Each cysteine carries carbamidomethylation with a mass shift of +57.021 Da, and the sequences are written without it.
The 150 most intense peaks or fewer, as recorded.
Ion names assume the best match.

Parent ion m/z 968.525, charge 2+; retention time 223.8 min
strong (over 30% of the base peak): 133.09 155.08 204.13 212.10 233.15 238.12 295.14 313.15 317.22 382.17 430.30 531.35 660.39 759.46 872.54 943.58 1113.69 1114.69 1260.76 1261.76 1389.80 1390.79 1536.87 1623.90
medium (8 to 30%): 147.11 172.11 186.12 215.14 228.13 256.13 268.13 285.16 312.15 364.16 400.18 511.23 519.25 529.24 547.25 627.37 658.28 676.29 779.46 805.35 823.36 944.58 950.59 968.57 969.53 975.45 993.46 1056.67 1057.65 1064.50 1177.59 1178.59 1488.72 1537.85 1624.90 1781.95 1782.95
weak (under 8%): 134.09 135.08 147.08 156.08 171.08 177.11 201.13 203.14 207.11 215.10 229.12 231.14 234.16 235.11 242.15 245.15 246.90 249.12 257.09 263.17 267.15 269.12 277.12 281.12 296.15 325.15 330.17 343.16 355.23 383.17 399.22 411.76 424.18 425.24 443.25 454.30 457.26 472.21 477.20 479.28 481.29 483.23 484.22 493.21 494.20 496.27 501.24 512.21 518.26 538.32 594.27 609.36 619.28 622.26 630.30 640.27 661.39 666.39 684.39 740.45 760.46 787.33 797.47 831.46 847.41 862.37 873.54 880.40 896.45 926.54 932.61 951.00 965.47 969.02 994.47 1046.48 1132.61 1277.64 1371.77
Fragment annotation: 147.11 is y1, 155.08 is b2, 156.08 is b2 13C, 186.12 is y2-18, 204.13 is y2, 207.11 is internal-SF-28, 212.10 is b3, 229.12 is internal-VE, 235.11 is internal-SF, 238.12 is internal-PGT-18, 242.15 is internal-GLA, 256.13 is internal-PGT, 285.16 is a4, 295.14 is b4-18, 296.15 is b4-18 13C, 312.15 is internal-VET-18, 313.15 is b4, 317.22 is y3, 330.17 is internal-VET, 343.16 is internal-PGTS, 355.23 is internal-GLAI, 382.17 is b5-18, 383.17 is b5-18 13C, 400.18 is b5, 430.30 is y4, 457.26 is internal-ETLL, 519.25 is a6, 529.24 is b6-18, 531.35 is y5, 547.25 is b6, 619.28 is internal-PGTSFE, 658.28 is b7-18, 660.39 is y6, 676.29 is b7, 759.46 is y7, 805.35 is b8-18, 823.36 is b8, 862.37 is b9-18, 872.54 is y8, 873.54 is y8 13C, 880.40 is b9, 943.58 is y9, 944.58 is y9 13C, 965.47 is a10, 975.45 is b10-18, 993.46 is b10, 994.47 is b10 13C, 1046.48 is b11-18, 1056.67 is y10, 1064.50 is b11, 1113.69 is y11, 1114.69 is y11 13C, 1177.59 is b12, 1260.76 is y12, 1261.76 is y12 13C, 1371.77 is y13-18, 1389.80 is y13, 1488.72 is b15-18, 1536.87 is y14, 1623.90 is y15, 1624.90 is y15 13C, 1781.95 is y17, 1782.95 is y17 13C
Ranking:
- GPGTSFEFGLAIVETLLGK: 0.99
Modifications: none | Molecular formula: C90H142N20O27 | Theoretical neutral mass: 1935.0353 Da | Intensity explained: 72% | Bonds covered: 17 of 18 | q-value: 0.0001 | Taxon: Taeniopygia guttata | Measured neutral mass: 1935.035 Da

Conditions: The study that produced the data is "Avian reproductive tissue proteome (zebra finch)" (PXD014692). The origin of the sample is Taeniopygia guttata. Proteins were subjected to digestion with trypsin. Instrument: Q Exactive (fragmentation by HCD).